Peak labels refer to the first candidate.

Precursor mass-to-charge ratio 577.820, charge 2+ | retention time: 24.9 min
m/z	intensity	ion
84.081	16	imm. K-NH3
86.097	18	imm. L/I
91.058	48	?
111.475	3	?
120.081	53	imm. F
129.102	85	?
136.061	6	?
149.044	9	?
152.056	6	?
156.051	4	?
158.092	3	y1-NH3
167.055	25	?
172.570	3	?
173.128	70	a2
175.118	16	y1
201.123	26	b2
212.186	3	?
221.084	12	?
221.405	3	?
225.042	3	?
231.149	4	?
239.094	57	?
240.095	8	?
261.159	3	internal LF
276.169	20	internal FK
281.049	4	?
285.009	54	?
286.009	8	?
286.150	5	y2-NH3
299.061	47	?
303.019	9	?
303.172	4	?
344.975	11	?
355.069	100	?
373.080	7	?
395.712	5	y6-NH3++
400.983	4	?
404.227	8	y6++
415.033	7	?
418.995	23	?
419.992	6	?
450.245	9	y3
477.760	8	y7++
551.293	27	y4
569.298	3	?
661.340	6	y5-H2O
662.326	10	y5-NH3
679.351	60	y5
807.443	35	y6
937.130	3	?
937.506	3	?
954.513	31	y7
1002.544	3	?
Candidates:
1. SLFKQTFQR (prob. 0.99)
Elemental formula: C53H83N15O14
Monoisotopic mass: 1153.6244 Da
Residues the ladder does not order: S1-L2, F7-Q8

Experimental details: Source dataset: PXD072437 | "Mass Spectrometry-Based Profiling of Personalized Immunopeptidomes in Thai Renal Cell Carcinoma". Species: Homo sapiens. Conditions of this sample: material: kidney tumour tissue; clinical group: renal cell carcinoma; extract: HLA class I immunopeptides (W6/32 immunoprecipitation); fraction: 2. A protease was not used on the sample before the peptides were measured. Data were collected on Q Exactive HF.